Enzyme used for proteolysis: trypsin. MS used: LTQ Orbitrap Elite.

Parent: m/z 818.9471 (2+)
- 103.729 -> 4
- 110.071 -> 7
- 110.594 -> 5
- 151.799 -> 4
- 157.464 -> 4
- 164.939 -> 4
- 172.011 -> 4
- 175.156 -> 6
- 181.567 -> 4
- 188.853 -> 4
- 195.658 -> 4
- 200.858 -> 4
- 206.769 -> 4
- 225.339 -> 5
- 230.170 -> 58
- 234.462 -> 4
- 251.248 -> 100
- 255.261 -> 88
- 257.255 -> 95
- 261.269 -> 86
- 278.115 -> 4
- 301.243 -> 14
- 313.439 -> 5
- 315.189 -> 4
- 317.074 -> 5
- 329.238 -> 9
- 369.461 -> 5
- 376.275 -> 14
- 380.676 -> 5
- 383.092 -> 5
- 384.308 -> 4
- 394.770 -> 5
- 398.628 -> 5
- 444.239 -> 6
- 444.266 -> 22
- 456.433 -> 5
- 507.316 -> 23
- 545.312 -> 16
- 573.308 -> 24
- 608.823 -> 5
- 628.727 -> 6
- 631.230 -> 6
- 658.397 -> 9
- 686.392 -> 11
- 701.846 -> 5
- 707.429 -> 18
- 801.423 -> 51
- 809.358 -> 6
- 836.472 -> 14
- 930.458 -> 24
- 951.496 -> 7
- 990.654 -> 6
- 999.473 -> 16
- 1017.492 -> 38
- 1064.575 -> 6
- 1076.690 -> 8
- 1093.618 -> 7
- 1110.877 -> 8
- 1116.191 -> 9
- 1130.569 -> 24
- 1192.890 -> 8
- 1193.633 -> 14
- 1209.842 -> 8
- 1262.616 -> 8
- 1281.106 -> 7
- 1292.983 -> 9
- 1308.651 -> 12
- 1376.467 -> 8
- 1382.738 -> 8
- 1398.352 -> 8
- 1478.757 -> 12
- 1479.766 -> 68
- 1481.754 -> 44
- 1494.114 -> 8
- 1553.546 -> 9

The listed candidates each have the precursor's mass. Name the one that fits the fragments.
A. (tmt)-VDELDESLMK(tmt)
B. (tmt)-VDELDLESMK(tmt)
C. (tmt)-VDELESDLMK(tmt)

(tmt)-VDELDESLMK(tmt) (A).

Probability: 99%
Peaks accounted for: 230.17: intact tag, 801.42: b5, 1017.49: b7, 573.31: b3, 930.46: b6, 1130.57: b8, 507.32: y2, 444.27: b2, 707.43: y4, 545.31: a3, 999.47: b7-H2O, 376.28: y1, 301.24: a1, 836.47: y5, 1193.63: y8, 1308.65: y9, 686.39: b4, 329.24: b1, 658.40: a4, 951.50: y6, 1064.58: y7